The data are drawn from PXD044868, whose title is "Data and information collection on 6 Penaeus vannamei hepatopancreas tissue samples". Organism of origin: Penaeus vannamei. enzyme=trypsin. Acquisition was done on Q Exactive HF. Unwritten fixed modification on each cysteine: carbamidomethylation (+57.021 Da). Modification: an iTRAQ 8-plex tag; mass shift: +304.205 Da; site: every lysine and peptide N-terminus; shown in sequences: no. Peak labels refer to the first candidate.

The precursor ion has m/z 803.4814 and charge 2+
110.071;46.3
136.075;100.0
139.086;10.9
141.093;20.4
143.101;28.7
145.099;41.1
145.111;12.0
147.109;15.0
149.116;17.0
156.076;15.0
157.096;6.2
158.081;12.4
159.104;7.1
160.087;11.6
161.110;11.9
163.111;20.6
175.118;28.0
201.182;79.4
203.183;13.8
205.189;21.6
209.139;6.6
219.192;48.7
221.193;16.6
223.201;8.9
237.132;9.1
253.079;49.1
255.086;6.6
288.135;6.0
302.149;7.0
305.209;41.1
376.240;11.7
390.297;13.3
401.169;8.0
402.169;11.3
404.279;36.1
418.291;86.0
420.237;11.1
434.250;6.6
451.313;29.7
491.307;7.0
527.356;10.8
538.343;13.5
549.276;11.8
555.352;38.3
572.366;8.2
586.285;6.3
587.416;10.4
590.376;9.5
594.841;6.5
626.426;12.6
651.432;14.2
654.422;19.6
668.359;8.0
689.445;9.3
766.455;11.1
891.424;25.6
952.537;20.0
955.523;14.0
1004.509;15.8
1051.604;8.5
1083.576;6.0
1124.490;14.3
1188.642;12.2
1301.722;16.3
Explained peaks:
451.313 y1
538.343 y2
651.432 y3
766.455 y4
952.537 y5
1051.604 y6
594.841 y7^2
418.291 b1
555.352 b2
654.422 b3
955.523 b5
390.297 a1
527.356 a2
626.426 a3
110.071 imm. H
305.209 intact tag
Peptide call: LHVWDLSK
Posterior probability: 0.99
Other candidates: none
Modifications: only the fixed ones
Calculated mass: 1604.9500 Da
Mass error: -1.1 ppm
Explained intensity: 31%
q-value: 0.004
Taxon: Penaeus vannamei
Stretches of unproven order: none